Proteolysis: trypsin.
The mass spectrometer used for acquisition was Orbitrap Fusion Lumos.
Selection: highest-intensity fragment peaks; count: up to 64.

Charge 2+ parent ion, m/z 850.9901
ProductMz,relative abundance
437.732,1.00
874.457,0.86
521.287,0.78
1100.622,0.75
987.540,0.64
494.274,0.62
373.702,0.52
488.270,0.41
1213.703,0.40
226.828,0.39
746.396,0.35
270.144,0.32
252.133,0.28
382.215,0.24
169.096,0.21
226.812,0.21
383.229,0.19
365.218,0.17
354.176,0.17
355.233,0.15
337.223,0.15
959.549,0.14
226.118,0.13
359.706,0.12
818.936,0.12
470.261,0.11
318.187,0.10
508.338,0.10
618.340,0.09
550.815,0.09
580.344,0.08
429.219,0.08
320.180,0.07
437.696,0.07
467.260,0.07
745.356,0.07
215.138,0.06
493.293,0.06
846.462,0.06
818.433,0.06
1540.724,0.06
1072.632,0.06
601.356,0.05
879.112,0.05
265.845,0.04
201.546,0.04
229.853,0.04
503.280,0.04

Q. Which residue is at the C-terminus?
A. It is serine (S).

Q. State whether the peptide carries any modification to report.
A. Yes, this peptide has a TMTpro tag on the N-terminus.

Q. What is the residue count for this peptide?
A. Its length is 13 residues.

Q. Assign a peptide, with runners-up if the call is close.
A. (tmtpro)-SEPQQIIIPATLS
Confidence: 0.99
Other candidates: none in contention

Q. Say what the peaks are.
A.
b5: 874.457
b2: 521.287
b7: 1100.622
b6: 987.540
y5: 488.270
b8: 1213.703
b4: 746.396
PAT internal: 270.144
PAT-H2O internal: 252.133
PA internal: 169.096
IPAT internal: 383.229
PQQ internal: 354.176
QII internal: 355.233
a6: 959.549
PQ internal: 226.118
y5-H2O: 470.261
b3: 618.340
PQQII internal: 580.344
y3: 320.180
PQQI internal: 467.260
TL internal: 215.138
a2: 493.293
a5: 846.462
a7: 1072.632
y6: 601.356
b2-H2O: 503.280

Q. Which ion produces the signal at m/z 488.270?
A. The peak at m/z 488.270 comes from y5, that is, the last 5 residues (PATLS), charge 1+.

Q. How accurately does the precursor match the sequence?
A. Compared with the calculated m/z (850.9913), the error amounts to -1.4 ppm.

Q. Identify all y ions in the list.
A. y3, y5 and y6.